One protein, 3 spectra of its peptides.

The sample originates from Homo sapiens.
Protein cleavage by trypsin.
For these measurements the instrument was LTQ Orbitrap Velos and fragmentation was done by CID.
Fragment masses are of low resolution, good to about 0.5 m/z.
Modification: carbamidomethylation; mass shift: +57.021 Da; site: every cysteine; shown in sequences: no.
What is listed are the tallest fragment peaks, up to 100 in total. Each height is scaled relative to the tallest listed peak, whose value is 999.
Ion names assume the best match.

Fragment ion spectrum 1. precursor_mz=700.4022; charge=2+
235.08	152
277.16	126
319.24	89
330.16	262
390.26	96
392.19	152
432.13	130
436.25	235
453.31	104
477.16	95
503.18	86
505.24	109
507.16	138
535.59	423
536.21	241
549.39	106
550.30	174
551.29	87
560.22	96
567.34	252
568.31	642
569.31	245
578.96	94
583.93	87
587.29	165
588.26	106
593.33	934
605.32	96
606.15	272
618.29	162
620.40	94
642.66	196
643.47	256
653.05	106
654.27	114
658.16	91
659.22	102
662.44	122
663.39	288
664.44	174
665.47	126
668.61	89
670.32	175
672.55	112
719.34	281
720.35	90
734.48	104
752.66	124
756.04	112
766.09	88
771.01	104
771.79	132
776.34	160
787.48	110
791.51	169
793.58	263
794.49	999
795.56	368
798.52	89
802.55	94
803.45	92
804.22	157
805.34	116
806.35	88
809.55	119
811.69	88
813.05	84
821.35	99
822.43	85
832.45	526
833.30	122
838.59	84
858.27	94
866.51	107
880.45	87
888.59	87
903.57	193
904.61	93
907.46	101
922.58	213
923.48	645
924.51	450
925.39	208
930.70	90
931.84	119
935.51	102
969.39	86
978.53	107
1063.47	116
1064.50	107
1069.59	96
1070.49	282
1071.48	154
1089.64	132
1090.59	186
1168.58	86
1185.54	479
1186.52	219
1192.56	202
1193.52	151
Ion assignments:
* 436.25 = y4
* 568.31 = y5 +K[Label:2H(4)]
* 794.49 = y7 +LI
* 923.48 = y8 +E
* 1070.49 = y9 +F
* 535.59 = y9^2+
* 1185.54 = y10 +D
* 593.33 = y10^2+
* 330.16 = b3 +DVD
* 477.16 = b4 +F
* 606.15 = b5 +E
* 719.34 = b6 +L
* 832.45 = b7 +I
* 1063.47 = b9 +K[Label:2H(4)]V
* 1192.56 = b10 +E
* 569.31 = y5 M+1
* 720.35 = b6 M+1
* 795.56 = y7 M+1
* 833.30 = b7 M+1
* 924.51 = y8 M+1
* 1071.48 = y9 M+1
* 1186.52 = y10 M+1
* 1193.52 = b10 M+1
Top candidate: DVDFELIK[Label:2H(4)]VEGK[Label:2H(4)]
Reliability: 99%
Alternatives: none in contention

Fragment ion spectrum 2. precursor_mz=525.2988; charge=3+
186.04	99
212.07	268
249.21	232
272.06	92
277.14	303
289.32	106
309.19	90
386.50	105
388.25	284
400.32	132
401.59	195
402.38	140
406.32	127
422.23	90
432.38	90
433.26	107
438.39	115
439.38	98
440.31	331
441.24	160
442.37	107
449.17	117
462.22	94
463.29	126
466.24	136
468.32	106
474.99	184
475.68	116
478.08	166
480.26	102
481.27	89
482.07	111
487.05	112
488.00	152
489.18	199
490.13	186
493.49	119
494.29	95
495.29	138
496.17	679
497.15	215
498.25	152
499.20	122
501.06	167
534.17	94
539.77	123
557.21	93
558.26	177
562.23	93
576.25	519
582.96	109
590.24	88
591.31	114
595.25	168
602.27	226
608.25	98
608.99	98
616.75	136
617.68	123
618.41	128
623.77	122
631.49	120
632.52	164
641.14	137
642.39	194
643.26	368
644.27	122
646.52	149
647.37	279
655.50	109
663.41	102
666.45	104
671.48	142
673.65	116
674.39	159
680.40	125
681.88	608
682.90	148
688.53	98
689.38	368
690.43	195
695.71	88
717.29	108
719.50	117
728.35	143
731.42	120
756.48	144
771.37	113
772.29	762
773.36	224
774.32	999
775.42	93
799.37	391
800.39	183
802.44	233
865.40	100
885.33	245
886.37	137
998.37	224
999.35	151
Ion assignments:
* 212.07 = y2 +GK[Label:13C(6)15N(2)]
* 440.31 = y4 +VE
* 576.25 = y5 +K[Label:13C(6)15N(2)]
* 689.38 = y6 +I
* 802.44 = y7 +L
* 466.24 = y8^2+ +E
* 539.77 = y9^2+ +F
* 496.17 = b4
* 643.26 = b5 +F
* 772.29 = b6 +E
* 885.33 = b7 +L
* 998.37 = b8 +I
* 681.88 = b11^2+ +K[Label:13C(6)15N(2)]VE
* 558.26 = y5-18
* 497.15 = b4 M+1
* 644.27 = b5 M+1
* 690.43 = y6 M+1
* 773.36 = b6 M+1
* 886.37 = b7 M+1
* 999.35 = b8 M+1
Top candidate: R[Label:13C(6)15N(4)]DVDFELIK[Label:13C(6)15N(2)]VEGK[Label:13C(6)15N(2)]
Reliability: 99%
Alternatives: none in contention

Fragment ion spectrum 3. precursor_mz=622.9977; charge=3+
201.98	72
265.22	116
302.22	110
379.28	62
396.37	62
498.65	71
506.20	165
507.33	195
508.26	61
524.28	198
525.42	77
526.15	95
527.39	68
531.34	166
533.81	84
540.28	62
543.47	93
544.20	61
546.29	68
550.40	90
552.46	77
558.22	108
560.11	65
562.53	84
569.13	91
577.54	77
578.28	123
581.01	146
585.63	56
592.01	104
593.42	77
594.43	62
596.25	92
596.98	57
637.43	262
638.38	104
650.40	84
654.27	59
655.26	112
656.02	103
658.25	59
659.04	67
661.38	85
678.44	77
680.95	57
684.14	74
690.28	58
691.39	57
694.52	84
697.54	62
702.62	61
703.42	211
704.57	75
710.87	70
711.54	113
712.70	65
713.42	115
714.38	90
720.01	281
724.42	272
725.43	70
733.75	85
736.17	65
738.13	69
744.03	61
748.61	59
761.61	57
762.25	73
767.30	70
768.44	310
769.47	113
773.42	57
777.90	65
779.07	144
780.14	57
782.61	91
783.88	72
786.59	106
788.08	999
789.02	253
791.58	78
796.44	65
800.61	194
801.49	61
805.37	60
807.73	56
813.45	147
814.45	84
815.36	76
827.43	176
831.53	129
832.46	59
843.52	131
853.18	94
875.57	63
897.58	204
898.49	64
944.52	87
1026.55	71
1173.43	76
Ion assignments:
* 396.37 = y3 +QIK[Label:13C(6)15N(2)]
* 524.28 = y4 +Q
* 637.43 = y5 +I
* 768.44 = y6 +M
* 897.58 = y7 +E
* 1026.55 = y8 +E
* 655.26 = y10^2+ +K[Label:13C(6)15N(2)]F
* 720.01 = y11^2+ +E
* 788.08 = y12^2+ +K[Label:13C(6)15N(2)]
* 558.22 = b4
* 694.52 = b5 +K[Label:13C(6)15N(2)]
* 550.40 = b8^2+ +FEE
* 800.61 = b12^2+
* 379.28 = y3-17
* 507.33 = y4-17
* 540.28 = b4-18
* 265.22 = a2
* 813.45 = a6
* 508.26 = y4-17 M+1
* 525.42 = y4 M+1
* 638.38 = y5 M+1
* 769.47 = y6 M+1
* 898.49 = y7 M+1
Top candidate: YEK[Label:13C(6)15N(2)]EK[Label:13C(6)15N(2)]FEEMIQQIK[Label:13C(6)15N(2)]
Reliability: 99%
Alternatives: none in contention

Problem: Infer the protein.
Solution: T-complex protein 1 subunit epsilon (CCT5, P48643).

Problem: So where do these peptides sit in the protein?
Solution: RDVDFELIKVEGK (202-214), DVDFELIKVEGK (203-214), YEKEKFEEMIQQIK (280-293).

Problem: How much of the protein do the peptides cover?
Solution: Of the 541 residues in the protein, the peptides cover 27, or 5%.